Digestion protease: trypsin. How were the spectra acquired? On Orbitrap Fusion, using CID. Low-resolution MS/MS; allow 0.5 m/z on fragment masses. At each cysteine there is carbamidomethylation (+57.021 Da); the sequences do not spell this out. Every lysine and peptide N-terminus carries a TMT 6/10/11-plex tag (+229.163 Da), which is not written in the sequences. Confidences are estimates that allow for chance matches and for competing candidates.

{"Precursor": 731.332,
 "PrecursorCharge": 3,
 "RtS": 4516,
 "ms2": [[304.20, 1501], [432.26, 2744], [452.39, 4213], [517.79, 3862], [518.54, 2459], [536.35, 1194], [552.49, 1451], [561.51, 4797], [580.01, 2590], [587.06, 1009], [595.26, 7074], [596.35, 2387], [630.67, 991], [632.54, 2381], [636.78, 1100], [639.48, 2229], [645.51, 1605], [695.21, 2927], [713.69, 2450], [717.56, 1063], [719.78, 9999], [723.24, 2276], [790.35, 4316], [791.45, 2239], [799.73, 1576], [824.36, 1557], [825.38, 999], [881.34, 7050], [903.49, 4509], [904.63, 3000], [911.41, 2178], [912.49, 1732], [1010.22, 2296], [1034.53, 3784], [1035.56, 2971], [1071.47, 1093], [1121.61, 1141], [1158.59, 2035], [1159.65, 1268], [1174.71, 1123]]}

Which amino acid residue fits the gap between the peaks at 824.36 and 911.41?
The interval measures 87.05 and matches serine (S), residue mass 87.03.

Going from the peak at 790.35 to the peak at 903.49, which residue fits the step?
The interval measures 113.14 and matches leucine or isoleucine (L/I), residue mass 113.08.

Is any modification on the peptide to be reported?
No, none.

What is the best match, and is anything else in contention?
TTDDQLMSCSTQYQER - 0.99

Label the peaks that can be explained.
y4 at 595.26, y14^2 or b13^2 at 881.34, b8^2 at 561.51, b6 at 903.49, b5 at 790.35, b6^2 at 452.39, b7^2 at 517.79, b7 at 1034.53, b6 13C at 904.63, b7 13C at 1035.56, y3 or b2 at 432.26, y9^2 at 580.01, y4 13C at 596.35, y5 at 723.24, b5 13C at 791.45, y7 at 911.41, y9 at 1158.59, y10^2 at 645.51, b12^2 at 799.73, y6 at 824.36, y2 at 304.20, b8-18^2 at 552.49, y9 13C at 1159.65, y8^2 at 536.35, b8 at 1121.61, y8 at 1071.47, y6 13C at 825.38

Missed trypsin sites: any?
No site was missed.

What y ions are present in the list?
y2, y4, y5, y6, y7, y8, y9 and y10.

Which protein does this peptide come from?
Plant auxin-responsive GH3 (PAPYR_1799, A0ABQ8UTE5), residues 455 to 470.